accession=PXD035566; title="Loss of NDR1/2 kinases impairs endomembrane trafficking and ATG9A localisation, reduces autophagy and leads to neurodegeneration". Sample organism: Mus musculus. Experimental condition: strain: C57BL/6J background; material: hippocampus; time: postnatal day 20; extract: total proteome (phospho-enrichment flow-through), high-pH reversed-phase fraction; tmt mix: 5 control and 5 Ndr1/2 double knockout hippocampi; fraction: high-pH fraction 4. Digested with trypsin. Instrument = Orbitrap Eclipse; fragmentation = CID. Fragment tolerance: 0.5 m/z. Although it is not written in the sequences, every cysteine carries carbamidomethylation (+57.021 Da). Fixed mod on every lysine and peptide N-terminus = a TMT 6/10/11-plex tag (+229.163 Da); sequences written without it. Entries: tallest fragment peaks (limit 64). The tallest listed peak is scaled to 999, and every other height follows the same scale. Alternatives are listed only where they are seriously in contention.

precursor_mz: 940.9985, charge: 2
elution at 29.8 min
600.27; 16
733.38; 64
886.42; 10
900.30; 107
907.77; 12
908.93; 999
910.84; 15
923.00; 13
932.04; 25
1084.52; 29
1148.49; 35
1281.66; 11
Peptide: QLESAQM(ox)DSNRK
Estimated confidence: very likely
PTMs: oxidation on M7
Formula: C71[13C]8H135N21[15N]2O27S
Error: -0.2 ppm
Matched intensity: 11%
Bond coverage: 3 of 11
Measured neutral mass: 1879.982 Da
Fragment ions: y4 = 733.38; b8 = 1148.49; precursor-H2O^2 = 932.04; b3 = 600.27; b6 = 886.42